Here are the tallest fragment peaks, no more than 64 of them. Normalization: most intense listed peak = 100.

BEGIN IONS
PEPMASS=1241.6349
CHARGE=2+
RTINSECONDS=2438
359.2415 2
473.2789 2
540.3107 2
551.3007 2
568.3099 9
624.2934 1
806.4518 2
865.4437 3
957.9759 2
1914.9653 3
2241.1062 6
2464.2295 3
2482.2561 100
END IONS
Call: GALPTGAPAEPAADSAAEVGLYNALR (tentative)
Fragment assignments:
* 359.24 = y3
* 473.28 = y4
* 540.31 = a7
* 568.31 = b7
* 806.45 = y7
* 865.44 = b10
* 957.98 = y19^2
* 1914.97 = y19
* 2241.11 = y23
* 2482.26 = prec

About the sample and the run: Source organism: Caulobacter vibrioides NA1000. The sample: strain: NA1000; material: whole cells. Protein digestion was performed with trypsin. The mass spectrometer was timsTOF Pro.